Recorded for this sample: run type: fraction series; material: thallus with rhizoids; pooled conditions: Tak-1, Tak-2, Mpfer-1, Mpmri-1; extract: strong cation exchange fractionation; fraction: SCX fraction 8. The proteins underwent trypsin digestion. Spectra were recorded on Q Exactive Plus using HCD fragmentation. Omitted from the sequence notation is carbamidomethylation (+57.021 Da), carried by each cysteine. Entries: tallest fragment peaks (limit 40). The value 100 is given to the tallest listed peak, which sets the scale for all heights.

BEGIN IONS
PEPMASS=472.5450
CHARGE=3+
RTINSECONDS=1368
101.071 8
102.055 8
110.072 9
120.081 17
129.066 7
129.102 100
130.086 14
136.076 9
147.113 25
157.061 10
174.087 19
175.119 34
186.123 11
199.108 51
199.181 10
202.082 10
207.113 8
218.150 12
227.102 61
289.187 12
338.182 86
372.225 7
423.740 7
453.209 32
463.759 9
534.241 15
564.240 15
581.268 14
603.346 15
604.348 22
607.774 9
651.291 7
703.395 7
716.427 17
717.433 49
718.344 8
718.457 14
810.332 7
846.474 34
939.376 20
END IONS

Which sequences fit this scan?
NSFKENDQDYR, probability 99%

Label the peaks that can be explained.
immonium Q 101.071; immonium E 102.055; immonium F 120.081; immonium Y 136.076; a2 174.087; y1 175.119; b2 202.082; y2 338.182; y3 453.209; y8(2+) 534.241; y4-17 564.240; y4 581.268; y9(2+) 607.774; y10(2+) 651.291; y6 810.332; y7 939.376

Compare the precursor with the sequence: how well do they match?
Theoretical m/z = 472.5444, thus error = +1.3 ppm.

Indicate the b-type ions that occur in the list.
b2.